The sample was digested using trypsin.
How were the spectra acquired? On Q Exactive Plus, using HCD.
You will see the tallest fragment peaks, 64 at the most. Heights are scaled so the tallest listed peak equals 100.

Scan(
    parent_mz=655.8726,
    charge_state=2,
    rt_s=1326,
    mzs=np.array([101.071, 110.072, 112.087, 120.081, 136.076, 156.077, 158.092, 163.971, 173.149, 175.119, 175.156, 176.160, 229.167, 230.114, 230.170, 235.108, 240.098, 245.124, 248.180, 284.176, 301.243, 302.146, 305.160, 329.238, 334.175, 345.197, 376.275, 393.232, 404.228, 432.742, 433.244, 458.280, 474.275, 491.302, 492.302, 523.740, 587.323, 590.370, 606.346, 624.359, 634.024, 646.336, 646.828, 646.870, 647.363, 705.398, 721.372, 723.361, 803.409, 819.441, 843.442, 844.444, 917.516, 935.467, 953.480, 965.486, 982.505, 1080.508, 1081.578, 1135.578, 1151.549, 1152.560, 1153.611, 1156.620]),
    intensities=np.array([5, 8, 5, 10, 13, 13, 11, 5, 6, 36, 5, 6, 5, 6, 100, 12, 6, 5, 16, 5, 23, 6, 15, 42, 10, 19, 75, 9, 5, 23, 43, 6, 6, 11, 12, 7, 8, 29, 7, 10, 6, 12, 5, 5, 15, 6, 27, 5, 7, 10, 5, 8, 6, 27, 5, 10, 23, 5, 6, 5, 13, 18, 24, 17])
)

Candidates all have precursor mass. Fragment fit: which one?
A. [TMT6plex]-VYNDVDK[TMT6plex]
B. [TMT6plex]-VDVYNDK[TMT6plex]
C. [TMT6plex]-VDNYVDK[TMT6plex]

Which one? A, [TMT6plex]-VYNDVDK[TMT6plex]. Tally of matched b and y ions: 11 for A, 5 for B and 7 for C.

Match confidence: high, 99%
Assigned peaks: imm(Y) (136.076) | cleaved tag (230.170) | a1 (301.243) | b1 (329.238) | y1 (376.275) | y2-NH3 (474.275) | y2 (491.302) | b2 (492.302) | y3 (590.370) | b3 (606.346) | precursor-H2O++ (646.870) | precursor-NH3++ (647.363) | y4 (705.398) | b4 (721.372) | b5-NH3 (803.409) | y5 (819.441) | b6 (935.467) | y6-NH3 (965.486) | y6 (982.505)